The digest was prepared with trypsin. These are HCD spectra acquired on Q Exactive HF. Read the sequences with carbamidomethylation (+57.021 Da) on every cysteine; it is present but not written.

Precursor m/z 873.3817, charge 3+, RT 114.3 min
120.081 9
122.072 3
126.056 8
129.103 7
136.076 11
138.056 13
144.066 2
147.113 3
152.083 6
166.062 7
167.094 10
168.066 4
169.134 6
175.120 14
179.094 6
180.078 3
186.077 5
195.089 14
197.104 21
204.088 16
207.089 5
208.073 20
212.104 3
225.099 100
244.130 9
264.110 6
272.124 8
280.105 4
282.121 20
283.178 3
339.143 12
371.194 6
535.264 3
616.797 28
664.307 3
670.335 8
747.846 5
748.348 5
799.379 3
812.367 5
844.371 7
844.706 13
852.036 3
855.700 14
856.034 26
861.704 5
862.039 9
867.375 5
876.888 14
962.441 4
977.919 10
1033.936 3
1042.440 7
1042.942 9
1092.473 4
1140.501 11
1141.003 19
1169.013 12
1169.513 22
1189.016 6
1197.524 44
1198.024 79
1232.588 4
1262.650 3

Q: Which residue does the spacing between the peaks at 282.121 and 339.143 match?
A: Observed 57.022, residue mass 57.021, matched to glycine (G).

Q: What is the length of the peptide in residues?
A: Number of residues: 22.

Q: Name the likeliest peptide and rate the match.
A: SHGGPVESDEEFDNRYEAYFNR [secure, 99%]

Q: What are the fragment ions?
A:
120.081 immonium F
136.076 immonium Y
167.094 internal HG-CO
175.120 y1
195.089 internal HG
197.104 a2
207.089 b2-H2O
212.104 internal GGP
225.099 b2
264.110 b3-H2O
282.121 b3
339.143 b4
535.264 b6
616.797 y9 2+
664.307 b7
670.335 y5
747.846 y11 2+
748.348 y11 2+ 13C
799.379 y6
812.367 y12 2+
844.371 y21 3+
844.706 y21 3+ 13C
867.375 prec-H2O 3+
876.888 y13 2+
962.441 y7
977.919 y15 2+
1033.936 y16-NH3 2+
1042.440 y16 2+
1042.942 y16 2+ 13C
1140.501 y18 2+
1141.003 y18 2+ 13C
1169.013 y19 2+
1169.513 y19 2+ 13C
1189.016 y20-NH3 2+
1197.524 y20 2+
1198.024 y20 2+ 13C
1232.588 y9